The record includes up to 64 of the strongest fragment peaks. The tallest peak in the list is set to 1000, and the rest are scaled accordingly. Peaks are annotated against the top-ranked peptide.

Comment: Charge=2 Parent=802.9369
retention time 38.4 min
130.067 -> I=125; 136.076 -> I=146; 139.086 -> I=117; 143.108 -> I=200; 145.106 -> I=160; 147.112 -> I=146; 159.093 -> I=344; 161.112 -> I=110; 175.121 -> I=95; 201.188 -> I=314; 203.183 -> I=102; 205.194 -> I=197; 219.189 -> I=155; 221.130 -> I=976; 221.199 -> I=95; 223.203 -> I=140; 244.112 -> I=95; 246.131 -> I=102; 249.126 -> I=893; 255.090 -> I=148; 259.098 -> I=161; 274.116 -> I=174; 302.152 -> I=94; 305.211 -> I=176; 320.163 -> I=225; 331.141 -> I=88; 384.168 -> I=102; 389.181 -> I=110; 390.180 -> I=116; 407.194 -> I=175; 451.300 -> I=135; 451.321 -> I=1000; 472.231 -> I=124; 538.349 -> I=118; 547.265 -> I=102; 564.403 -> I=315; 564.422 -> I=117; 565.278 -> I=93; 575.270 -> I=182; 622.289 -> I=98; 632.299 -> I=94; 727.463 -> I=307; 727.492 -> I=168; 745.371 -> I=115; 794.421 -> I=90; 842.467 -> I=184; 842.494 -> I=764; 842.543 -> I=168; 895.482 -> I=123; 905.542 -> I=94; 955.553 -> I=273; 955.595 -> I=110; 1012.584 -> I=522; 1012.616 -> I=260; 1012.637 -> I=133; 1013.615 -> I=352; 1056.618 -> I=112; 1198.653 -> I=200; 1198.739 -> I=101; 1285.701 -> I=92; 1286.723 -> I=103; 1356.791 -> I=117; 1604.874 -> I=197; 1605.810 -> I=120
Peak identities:
ion	m/z
y1	451.321
y2	564.403
y3	727.463
y4	842.494
y5	955.595
y6	1012.584
y8	1285.701
b2	249.126
b3	320.163
b4	407.194
b3-18	302.152
b4-18	389.181
b5-18	575.270
b7-18	745.371
a2	221.130
precursor-17^2+	794.421
precursor	1604.874
internal-SWG	331.141
immonium Y	136.076
immonium W	159.093
whole tag	305.211
Suggested sequence: TFASWGIDYLK[iTRAQ8plex]
Assignment confidence: 99%
Alternatives: none
Calculated monoisotopic mass: 1603.8553 Da
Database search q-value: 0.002
Measured neutral mass: 1603.859 Da

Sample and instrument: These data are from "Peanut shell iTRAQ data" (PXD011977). The specimen is from Arachis hypogaea. Recorded for this sample: run type: fraction series; material: shell; extract: high-pH reversed-phase peptide fraction; itraq channels: mixed treatment conditions. Cleavage enzyme: trypsin. Analysis was carried out on TripleTOF 5600.